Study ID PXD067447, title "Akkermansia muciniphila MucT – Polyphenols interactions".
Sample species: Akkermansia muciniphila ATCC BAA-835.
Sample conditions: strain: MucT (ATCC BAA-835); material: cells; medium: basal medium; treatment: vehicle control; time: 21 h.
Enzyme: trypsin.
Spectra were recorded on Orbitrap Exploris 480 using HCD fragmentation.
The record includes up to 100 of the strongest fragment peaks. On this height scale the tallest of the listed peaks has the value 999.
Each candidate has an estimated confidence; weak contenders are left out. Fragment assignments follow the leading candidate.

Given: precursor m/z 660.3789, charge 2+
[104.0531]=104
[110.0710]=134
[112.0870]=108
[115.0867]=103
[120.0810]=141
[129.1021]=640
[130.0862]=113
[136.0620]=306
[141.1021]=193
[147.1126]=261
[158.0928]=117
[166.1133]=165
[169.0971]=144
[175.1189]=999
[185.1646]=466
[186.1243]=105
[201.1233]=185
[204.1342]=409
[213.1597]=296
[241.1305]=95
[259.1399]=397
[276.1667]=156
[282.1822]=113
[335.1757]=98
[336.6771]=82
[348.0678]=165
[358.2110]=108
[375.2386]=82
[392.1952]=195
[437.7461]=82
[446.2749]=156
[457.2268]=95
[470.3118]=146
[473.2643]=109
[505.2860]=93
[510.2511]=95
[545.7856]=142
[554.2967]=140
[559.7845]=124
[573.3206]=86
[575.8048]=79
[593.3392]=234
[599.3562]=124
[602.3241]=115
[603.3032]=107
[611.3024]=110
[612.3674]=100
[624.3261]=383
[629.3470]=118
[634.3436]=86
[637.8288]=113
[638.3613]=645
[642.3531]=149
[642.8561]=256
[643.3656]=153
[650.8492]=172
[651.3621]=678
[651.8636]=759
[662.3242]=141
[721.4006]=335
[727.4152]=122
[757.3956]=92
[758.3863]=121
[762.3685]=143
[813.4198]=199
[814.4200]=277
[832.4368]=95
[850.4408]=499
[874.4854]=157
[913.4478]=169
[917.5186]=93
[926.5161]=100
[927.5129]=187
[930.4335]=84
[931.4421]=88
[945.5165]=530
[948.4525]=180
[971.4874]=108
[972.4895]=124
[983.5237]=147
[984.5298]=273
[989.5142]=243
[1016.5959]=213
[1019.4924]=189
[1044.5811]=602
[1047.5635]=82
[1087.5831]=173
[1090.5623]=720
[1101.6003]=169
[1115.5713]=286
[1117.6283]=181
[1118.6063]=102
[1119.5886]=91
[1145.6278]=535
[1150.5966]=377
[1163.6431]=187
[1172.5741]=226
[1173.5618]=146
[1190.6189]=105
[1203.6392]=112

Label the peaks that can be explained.
y1 +R (175.1189), y2 +T (276.1667), y3 +V (375.2386), y4 +A (446.2749), y5 +F (593.3392), y6 +Q (721.4006), y7 +E (850.4408), y9²⁺ +TR (554.2967), b2 +VL (213.1597), b4 +TR (470.3118), b5 +E (599.3562), b6 +Q (727.4152), b7 +F (874.4854), b7²⁺ (437.7461), b8 +A (945.5165), b8²⁺ (473.2643), b9 +V (1044.5811), b10 +T (1145.6278), b10²⁺ (573.3206), y1-NH3 (158.0928), y2-NH3 (259.1399), y3-NH3 (358.2110), y7-H2O (832.4368), y8-NH3 (989.5142), y9-NH3 (1090.5623), y9-NH3²⁺ (545.7856), y10-NH3 (1203.6392), y10-NH3²⁺ (602.3241), b8-H2O (927.5129), a2 (185.1646), a8 (917.5186), a9 (1016.5959), precursor-H2O²⁺ (651.3621), precursor-NH3²⁺ (651.8636), int(VT) (201.1233), imm R-NH3 (112.0870), imm F (120.0810)

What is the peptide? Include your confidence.
* VLTREQFAVTR, probability 0.99
Probable co-eluting peptide: AAGNRLTEIGMGK [z=2] - y1 (147.1126), y2 (204.1342), y3 (335.1757), y4 (392.1952), b8 (813.4198), b10 (983.5237), y10 (1118.6063)